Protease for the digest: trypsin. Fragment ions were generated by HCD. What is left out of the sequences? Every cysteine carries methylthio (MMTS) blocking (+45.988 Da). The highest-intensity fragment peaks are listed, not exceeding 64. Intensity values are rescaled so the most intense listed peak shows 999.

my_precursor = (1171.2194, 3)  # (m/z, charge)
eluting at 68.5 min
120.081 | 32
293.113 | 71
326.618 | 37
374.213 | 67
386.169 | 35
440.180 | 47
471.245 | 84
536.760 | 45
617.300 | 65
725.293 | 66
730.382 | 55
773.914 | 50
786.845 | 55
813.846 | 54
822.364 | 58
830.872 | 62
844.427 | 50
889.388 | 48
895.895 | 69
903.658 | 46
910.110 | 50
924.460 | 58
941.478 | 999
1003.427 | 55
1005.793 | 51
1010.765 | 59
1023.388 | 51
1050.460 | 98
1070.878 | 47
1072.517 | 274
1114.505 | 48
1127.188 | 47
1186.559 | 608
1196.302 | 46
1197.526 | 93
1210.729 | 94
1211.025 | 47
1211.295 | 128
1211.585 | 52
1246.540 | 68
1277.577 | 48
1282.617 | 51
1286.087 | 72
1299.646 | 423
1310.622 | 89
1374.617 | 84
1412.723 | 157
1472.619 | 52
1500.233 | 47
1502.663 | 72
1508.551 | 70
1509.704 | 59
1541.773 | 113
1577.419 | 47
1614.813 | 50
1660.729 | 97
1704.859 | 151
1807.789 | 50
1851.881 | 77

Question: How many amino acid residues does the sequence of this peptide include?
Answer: 30 residues long.

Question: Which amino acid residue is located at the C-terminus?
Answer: Arginine, i.e. R.

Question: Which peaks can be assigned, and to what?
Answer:
ion	m/z
y3 +AQR	374.213
y5 +NE	617.300
y6 +L	730.382
y7 +N	844.427
y8 +P	941.478
y8 2+	471.245
y9 +M	1072.517
y9 2+	536.760
y10 +N	1186.559
y11 +L	1299.646
y12 +I	1412.723
y13 +E	1541.773
y14 +Y	1704.859
y15 +F	1851.881
b4	386.169
b8	889.388
b9 +N	1003.427
b11 +KD	1246.540
b12 +Q	1374.617
b13 +Q	1502.663
b15 +SA	1660.729
b15 2+	830.872
b16 +F	1807.789
b18 2+ +YE	1050.460
b22 2+	1286.087
y8-NH3	924.460
y11-NH3	1282.617
b7-NH3	725.293
b10-NH3	1114.505
b14-NH3 2+	786.845
b15-NH3 2+	822.364
b16-NH3 2+	895.895
b22-NH3 2+	1277.577
internal-YE	293.113
internal-FYE	440.180
imm. F	120.081

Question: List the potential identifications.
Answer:
1. ADAQQNNFNKDQQSAFYEILNMPNLNEAQR, probability 99%

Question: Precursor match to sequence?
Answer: Calc. m/z 1171.2147, error +4.0 ppm.

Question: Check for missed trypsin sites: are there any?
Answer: 1 missed, following K10.

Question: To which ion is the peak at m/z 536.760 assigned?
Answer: The ion y9 2+ accounts for m/z 536.760: the last 9 residues (MPNLNEAQR), charge 2+.

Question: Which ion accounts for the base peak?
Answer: The ion y8 accounts for m/z 941.478: the last 8 residues (PNLNEAQR), charge 1+.